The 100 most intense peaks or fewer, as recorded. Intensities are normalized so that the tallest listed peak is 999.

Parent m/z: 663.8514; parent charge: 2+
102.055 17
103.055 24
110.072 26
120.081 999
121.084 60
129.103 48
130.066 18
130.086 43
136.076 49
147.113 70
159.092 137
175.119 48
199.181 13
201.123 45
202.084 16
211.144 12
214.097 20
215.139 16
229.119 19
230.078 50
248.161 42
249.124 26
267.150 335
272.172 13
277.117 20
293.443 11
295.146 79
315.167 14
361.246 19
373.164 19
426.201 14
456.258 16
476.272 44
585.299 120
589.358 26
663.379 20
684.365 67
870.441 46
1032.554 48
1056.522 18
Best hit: FFENSIIDLTK
Conf.: very high
Modified residues: none
Molecular formula: C62H95N13O19
Monoisotopic mass: 1325.6867 Da
Precursor mass error: +1.2 ppm
Explained intensity: 73%
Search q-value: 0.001
Protein's organism: Sordaria macrospora
Measured neutral mass: 1325.688 Da
Order not shown by the fragments: E3-I6
Annotated peaks: imm(F) (120.081), a2 (267.150), b2 (295.146), y1 (147.113), imm(F) M+1 (121.084), y1-H2O (129.103), y9 (1032.554), int(SI) (201.123), y4 (476.272), y1-NH3 (130.086), y2 (248.161), y5 (589.358), int(FE-CO) (249.124), int(FE) (277.117), y3 (361.246), int(ID) (229.119), imm(E) (102.055), int(NS) (202.084), int(LT) (215.139), int(NSI) (315.167)

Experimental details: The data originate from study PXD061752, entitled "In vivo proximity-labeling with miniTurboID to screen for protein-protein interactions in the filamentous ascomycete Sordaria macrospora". The sample comes from Sordaria macrospora. Sample conditions: material: mycelium, biotin affinity-enriched proteins; medium: Biomalt maize medium. For digestion, trypsin was used. The data come from Q Exactive HF. Fragment m/z values are singly charged equivalents where a charge could be assigned, and as recorded otherwise.